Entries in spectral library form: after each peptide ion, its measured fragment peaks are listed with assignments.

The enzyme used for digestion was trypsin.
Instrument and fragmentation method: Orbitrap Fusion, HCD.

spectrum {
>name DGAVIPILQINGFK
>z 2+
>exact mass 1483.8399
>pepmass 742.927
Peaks
[126.091, 4.90]
[129.102, 12.89] y1-H2O+
[130.086, 4.81] y1-NH3+
[133.086, 4.67]
[136.075, 24.15]
[143.118, 3.39] int. AV-CO
[145.061, 2.79] a2+
[147.112, 9.41] y1+
[157.133, 4.21]
[159.091, 3.06]
[166.086, 6.89]
[169.133, 16.09]
[171.113, 4.20] int. AV
[173.055, 15.31] b2+
[173.128, 3.15]
[173.463, 16.61]
[175.119, 8.91]
[183.112, 3.78]
[183.149, 16.42] int. IP-CO
[185.128, 3.98]
[185.165, 6.73] int. VI-CO
[187.071, 3.16]
[187.107, 3.30]
[187.144, 3.50]
[197.128, 7.10]
[199.071, 7.89]
[199.180, 16.50] int. IL-CO
[200.139, 4.07] int. IN-CO
[201.123, 7.39]
[202.081, 2.75]
[204.080, 3.02]
[207.113, 3.33]
[211.144, 12.66] int. IP
[213.159, 3.32] int. VI
[215.139, 5.28]
[216.097, 11.77] a3+
[217.134, 2.79]
[226.118, 3.29]
[227.102, 2.90]
[227.175, 10.85] int. IL
[228.134, 9.27] int. IN
[229.118, 5.42]
[233.165, 2.91]
[235.107, 3.69]
[237.123, 3.70]
[242.149, 6.48] int. LQ
[244.092, 85.89] b3+
[245.128, 3.76]
[247.103, 20.48]
[261.124, 3.34]
[261.158, 3.23]
[263.139, 4.07]
[286.140, 5.97]
[294.181, 4.71] y2+
[297.155, 2.75]
[303.112, 3.98]
[312.155, 6.63]
[315.166, 16.67] a4+
[318.177, 3.51]
[324.228, 7.26] int. IPI
[326.170, 2.74]
[329.182, 3.31]
[339.203, 4.97]
[343.161, 60.40] b4+
[346.171, 12.78]
[351.202, 3.38] y3+
[357.177, 6.14]
[358.212, 2.83]
[371.229, 2.92]
[407.265, 2.72]
[411.224, 3.37]
[428.250, 4.02] a5+
[452.287, 13.43] int. PILQ
[456.245, 3.85] b5+
[465.245, 8.64] y4+
[515.309, 8.01] y9++
[560.304, 2.83]
[565.371, 6.68] int. PILQI
[572.348, 2.86]
[578.329, 8.00] y5+
[689.363, 2.70] y6-NH3+
[694.387, 3.51]
[700.408, 2.69]
[706.388, 6.16] y6+
[780.400, 9.46]
[801.444, 3.50]
[819.471, 16.32] y7+
[852.400, 4.09]
[879.527, 3.30]
[901.436, 3.12]
[932.555, 4.01] y8+
[952.448, 4.15]
[1012.584, 8.87] y9-NH3+
[1029.607, 100.00] y9+
[1033.621, 11.08]
[1037.522, 3.53]
[1043.543, 3.26]
[1096.521, 3.12]
[1142.691, 13.28] y10+
[1388.749, 2.83]
}
Est. probability: 0.99

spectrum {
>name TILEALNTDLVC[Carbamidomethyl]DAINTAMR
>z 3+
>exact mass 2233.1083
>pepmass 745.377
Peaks
[157.133, 2.75]
[159.076, 3.08]
[169.133, 2.50]
[173.458, 6.09]
[173.468, 5.47]
[175.119, 13.73] y1+
[183.149, 6.73]
[185.056, 2.97]
[185.164, 3.48]
[187.144, 58.98] a2+
[197.128, 2.51] b2-H2O+
[201.123, 6.02] int. DL-CO
[211.144, 3.81]
[215.139, 25.29] b2+
[216.098, 6.15] int. NT
[217.081, 3.41] int. TD
[228.134, 2.93] int. LN
[229.118, 4.71] int. DL
[230.059, 2.68]
[243.134, 8.55] int. LE
[260.106, 2.56] int. VC[Carbamidomethyl]
[276.064, 20.09] int. C[Carbamidomethyl]D
[286.140, 3.05]
[306.159, 9.72] y2+
[314.171, 9.63] int. LEA
[328.223, 7.90] b3+
[330.165, 3.47] int. TDL
[331.124, 4.90] int. NTD
[333.188, 2.48]
[340.186, 4.11]
[347.102, 16.50] int. C[Carbamidomethyl]DA
[375.133, 5.47] int. VC[Carbamidomethyl]D
[377.196, 12.07] y3+
[397.208, 3.71]
[415.219, 2.90]
[427.255, 3.70] int. ILEA
[444.208, 6.03] int. LNTD
[446.271, 2.66]
[455.213, 8.32]
[457.265, 7.07] b4+
[460.186, 2.81] int. C[Carbamidomethyl]DAI
[478.244, 15.09] y4+
[489.242, 2.98]
[497.234, 2.60]
[510.291, 10.30] b5-H2O+
[515.245, 4.83]
[526.236, 7.97] y9++
[528.302, 13.85] b5+
[547.319, 8.58]
[574.275, 3.78] y5-H2O+
[575.261, 4.35] y5-NH3+
[592.286, 58.30] y5+
[602.322, 3.08]
[623.374, 7.42] b6-H2O+
[631.341, 3.76]
[641.385, 10.89] b6+
[644.287, 3.37]
[694.387, 17.47]
[705.369, 42.24] y6+
[738.400, 2.48] b7-NH3+
[739.362, 2.98]
[740.349, 3.70] y13++
[743.417, 3.06]
[755.427, 6.12] b7+
[757.371, 5.83]
[773.420, 2.65]
[776.406, 36.25] y7+
[807.470, 3.10]
[838.460, 3.14] b8-H2O+
[843.422, 5.45]
[856.469, 4.27] b8+
[870.453, 3.44]
[874.410, 2.62] y8-NH3+
[891.432, 51.90] y8+
[922.496, 5.99]
[949.541, 2.49]
[952.499, 2.64]
[953.490, 8.65] b9-H2O+
[954.482, 10.35] b9-NH3+
[969.523, 2.61]
[971.500, 25.78] b9+
[974.463, 12.63]
[1033.452, 5.31] y9-H2O+
[1034.441, 7.89] y9-NH3+
[1049.546, 2.58]
[1051.461, 100.00] y9+
[1066.572, 7.28] b10-H2O+
[1067.565, 8.42] b10-NH3+
[1084.584, 9.92] b10+
[1132.515, 2.57] y10-H2O+
[1148.600, 3.83]
[1150.529, 22.01] y10+
[1165.637, 4.60] b11-H2O+
[1183.651, 3.51] b11+
[1261.672, 6.52]
[1263.616, 4.95] y11+
[1378.637, 4.41] y12+
[1428.663, 4.28]
[1429.665, 4.47]
[1480.689, 2.81]
}
Est. probability: 0.99

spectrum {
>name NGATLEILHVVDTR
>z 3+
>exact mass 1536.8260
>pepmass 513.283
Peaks
[130.086, 2.52]
[136.076, 7.29]
[143.118, 2.79]
[144.077, 9.22] a2+
[147.113, 3.95]
[155.045, 2.77] b2-NH3+
[159.092, 3.68]
[172.071, 18.46] b2+
[173.092, 2.07] int. AT
[173.128, 2.44]
[173.460, 5.41]
[175.119, 7.18] y1+
[176.085, 2.39]
[181.060, 2.77]
[183.149, 2.26]
[184.071, 3.82]
[185.165, 2.17]
[187.144, 15.38] int. TL-CO
[197.128, 3.76] int. TL-H2O
[198.087, 2.13]
[199.180, 2.91]
[201.123, 16.49]
[209.055, 5.50]
[212.103, 3.52] int. GAT-H2O
[215.139, 13.93] int. TL
[217.082, 2.07] int. DT
[226.082, 7.76] b3-NH3+
[229.118, 3.73]
[230.113, 3.65] int. GAT
[232.140, 2.01]
[233.165, 2.24]
[237.134, 2.77] int. HV
[243.109, 12.68] b3+
[243.134, 8.23] int. LE
[249.160, 2.68]
[251.150, 3.77] int. LH
[259.140, 2.11] y2-NH3+
[276.166, 100.00] y2+
[280.180, 3.34]
[281.124, 1.88]
[282.186, 5.11]
[299.135, 3.62]
[309.119, 1.96]
[325.186, 2.90]
[326.146, 2.18] b4-H2O+
[327.130, 4.55] b4-NH3+
[344.181, 9.78] int. TLE
[353.182, 1.98]
[356.218, 3.96] int. LEI
[363.698, 7.54] y6++
[364.234, 2.22] int. ILH
[365.705, 2.09]
[391.193, 4.54] y3+
[394.207, 2.43]
[415.219, 1.96] int. ATLE
[420.240, 5.59] y7++
[451.229, 5.25] int. HVVD
[457.265, 3.62] int. TLEI
[476.782, 4.65] y8++
[490.262, 9.89] y4+
[493.274, 3.85] int. EILH
[532.297, 3.22] y9-H2O++
[541.303, 10.55] y9++
[543.811, 2.66]
[561.828, 1.95]
[564.313, 2.88]
[585.273, 4.40]
[589.330, 17.14] y5+
[592.341, 4.10]
[593.342, 4.27]
[597.845, 7.19] y10++
[648.368, 9.16] y11++
[650.374, 3.85]
[677.398, 2.00]
[683.885, 2.33] y12++
[698.357, 3.45]
[705.427, 1.88]
[707.407, 2.91]
[712.396, 2.92] y13++
[717.389, 3.09]
[717.891, 3.44]
[719.394, 1.89]
[720.400, 2.06]
[726.388, 23.84] y6+
[729.398, 4.51]
[730.401, 4.94]
[732.407, 2.42]
[797.425, 4.96]
[806.442, 3.87]
[839.471, 15.26] y7+
[842.480, 2.08]
[843.484, 4.05]
[896.490, 2.42]
[902.484, 2.12]
[919.523, 3.38]
[952.554, 5.84] y8+
[1020.569, 6.57]
[1081.597, 7.29] y9+
[1085.609, 1.89]
[1091.594, 1.89]
}
Est. probability: 0.99

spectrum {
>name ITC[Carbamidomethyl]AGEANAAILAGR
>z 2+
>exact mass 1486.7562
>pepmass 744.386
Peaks
[129.102, 59.96]
[130.086, 26.15]
[131.081, 14.00]
[133.043, 22.63] immonium C(cam)
[136.075, 63.43]
[141.138, 20.96]
[143.081, 9.68]
[143.118, 13.13]
[147.112, 44.38]
[157.133, 19.47]
[159.076, 16.00]
[159.112, 16.49]
[166.086, 14.11]
[169.133, 100.00]
[171.112, 11.69]
[173.128, 21.14]
[173.463, 32.25]
[175.118, 57.23] y1+
[181.097, 18.55]
[183.112, 13.02]
[185.128, 11.96]
[185.164, 58.94]
[187.107, 13.22]
[187.144, 30.47] a2+
[197.128, 67.72] b2-H2O+
[199.180, 13.12]
[200.102, 9.64]
[200.139, 13.32]
[201.087, 11.58]
[201.123, 18.46]
[204.080, 11.59]
[207.112, 11.42]
[213.159, 29.79]
[215.139, 30.62] b2+
[216.097, 14.45]
[217.082, 9.81]
[217.133, 26.90]
[218.149, 18.27]
[219.114, 11.40]
[226.118, 10.93]
[226.154, 8.99]
[227.102, 20.67]
[228.134, 14.89]
[229.093, 10.52]
[232.074, 10.10]
[232.140, 9.37] y2+
[233.131, 65.97]
[235.107, 14.51]
[240.134, 12.54]
[242.113, 13.64]
[243.134, 9.63]
[244.165, 29.20]
[245.128, 22.58]
[249.159, 11.11]
[261.126, 32.06]
[262.085, 14.86]
[266.149, 10.10]
[277.154, 12.01]
[284.088, 12.71]
[288.203, 16.09]
[298.139, 9.00]
[302.098, 11.18]
[303.177, 15.30] y3+
[316.165, 19.95]
[326.171, 22.83]
[355.161, 11.15]
[355.198, 11.24]
[357.158, 17.57] b3-H2O+
[357.249, 18.15]
[375.168, 9.64] b3+
[387.271, 9.94]
[390.169, 34.89]
[416.261, 22.11] y4+
[458.298, 16.94]
[492.757, 9.88]
[529.343, 10.82] y5+
[569.339, 14.32]
[600.383, 13.20] y6+
[649.324, 11.95]
[746.374, 10.23]
[758.412, 13.04]
[785.458, 25.34] y8+
[833.389, 11.98]
[856.500, 41.94] y9+
[872.480, 14.54]
[984.509, 38.62]
[985.519, 41.21]
[989.527, 50.59]
[993.535, 15.65]
[998.517, 9.57]
[1042.562, 43.92] y11+
[1045.570, 14.16]
[1046.572, 15.73]
[1090.575, 22.35]
[1099.608, 14.81]
[1113.602, 27.93] y12+
[1117.604, 11.24]
[1162.574, 13.45]
[1228.651, 13.39]
[1273.623, 22.56] y13+
}
Est. probability: 0.99

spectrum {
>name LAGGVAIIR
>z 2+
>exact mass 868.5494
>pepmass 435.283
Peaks
[98.096, 10.10]
[100.112, 5.11]
[101.071, 6.05]
[102.055, 10.94]
[104.053, 8.21]
[110.071, 27.56]
[115.087, 8.91]
[120.081, 100.00]
[126.091, 20.96]
[129.066, 7.34]
[129.102, 57.52]
[130.086, 24.79]
[136.076, 87.84]
[141.066, 5.26]
[141.102, 4.84]
[143.118, 18.44]
[147.113, 43.87]
[157.134, 53.61] a2+
[158.092, 7.40] y1-NH3+
[159.092, 16.54]
[169.134, 9.48]
[170.060, 10.00]
[171.113, 7.60]
[171.149, 5.36]
[173.092, 7.74]
[173.128, 43.63]
[173.461, 11.14]
[175.119, 62.79] y1+
[183.113, 6.84]
[183.149, 5.59]
[185.128, 25.98] b2+
[185.165, 65.58]
[187.108, 4.89]
[187.144, 12.05]
[193.097, 5.43]
[197.128, 21.04]
[199.180, 16.52]
[201.087, 5.11]
[201.123, 29.93]
[204.134, 5.19]
[207.113, 6.62]
[213.160, 15.37]
[215.139, 53.42]
[219.149, 9.92]
[227.176, 6.84]
[228.134, 5.22] int. GVA
[229.118, 5.26]
[233.165, 14.36]
[234.145, 4.97]
[235.108, 8.16]
[240.134, 5.64]
[242.150, 9.50] b3+
[243.134, 18.47]
[246.181, 6.45]
[249.160, 11.07]
[257.161, 5.49]
[258.145, 8.59]
[260.197, 19.59]
[261.157, 5.62]
[271.177, 8.44] y2-NH3+
[276.156, 5.70]
[285.156, 9.39] int. AGGV
[288.203, 10.49] y2+
[299.172, 6.60] b4+
[304.162, 7.18]
[317.218, 6.45]
[368.157, 6.09]
[378.359, 5.04]
[385.256, 31.86]
[387.199, 5.22]
[401.215, 9.81]
[401.287, 6.42] y3+
[417.246, 6.59]
[430.303, 6.19]
[451.267, 15.61] b6-H2O+
[472.325, 22.44] y4+
[496.287, 4.80]
[514.298, 17.11]
[519.272, 4.97]
[564.351, 11.77] b7-H2O+
[571.391, 5.44] y5+
[590.330, 5.48]
[627.382, 22.13]
[628.414, 6.56] y6+
[630.419, 12.44]
[632.358, 5.00]
[641.254, 6.69]
[654.329, 5.79]
[656.310, 5.25]
[658.306, 8.34]
[658.389, 52.59]
[660.385, 6.50]
[672.404, 5.63]
[674.373, 5.43]
[685.436, 95.90] y7+
[727.411, 12.63]
[743.448, 5.80]
[745.421, 12.39]
[756.473, 47.19] y8+
[759.461, 5.25]
}
Est. probability: 0.85
Lower-ranked matches: LAGGVAILR (0.10)